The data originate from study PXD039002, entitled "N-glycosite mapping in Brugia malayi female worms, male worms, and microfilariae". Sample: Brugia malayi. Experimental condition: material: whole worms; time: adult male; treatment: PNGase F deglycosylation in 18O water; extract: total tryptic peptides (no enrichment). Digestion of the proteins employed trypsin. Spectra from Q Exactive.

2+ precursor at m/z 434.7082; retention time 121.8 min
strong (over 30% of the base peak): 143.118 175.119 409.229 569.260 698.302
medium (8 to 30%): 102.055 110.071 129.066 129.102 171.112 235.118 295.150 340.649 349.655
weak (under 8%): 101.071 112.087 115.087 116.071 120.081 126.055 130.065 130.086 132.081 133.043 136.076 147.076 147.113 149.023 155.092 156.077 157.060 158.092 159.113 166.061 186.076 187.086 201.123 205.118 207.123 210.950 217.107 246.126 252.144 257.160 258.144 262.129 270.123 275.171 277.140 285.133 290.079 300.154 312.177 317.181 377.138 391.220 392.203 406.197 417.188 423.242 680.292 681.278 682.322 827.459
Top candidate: GIEC(cam)PHR, very strong, 99%
Formula: C35H57N13O11S | Calculated mass: 867.4021 Da | Explained intensity: 76% | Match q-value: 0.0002 | Protein: Fatty acid synthase (Bm2014, A0A4E9F532) | Position in protein: 161-167 | Protein's organism: Brugia malayi | Measured neutral mass: 867.402 Da
Fragment ions: y1 = 175.119, y2 = 312.177, y3 = 409.229, y4 = 569.260, y4²⁺ = 285.133, y5 = 698.302, y5²⁺ = 349.655, y6²⁺ = 406.197, b2 = 171.112, b3 = 300.154, y1-NH3 = 158.092, y2-NH3 = 295.150, y3-H2O = 391.220, y3-NH3 = 392.203, y5-H2O = 680.292, y5-NH3 = 681.278, y5-H2O²⁺ = 340.649, a2 = 143.118, internal-PH-CO = 207.123, internal-PH = 235.118, internal-EC(cam) = 290.079, immonium E = 102.055, immonium H = 110.071, immonium R-NH3 = 112.087, immonium C(cam) = 133.043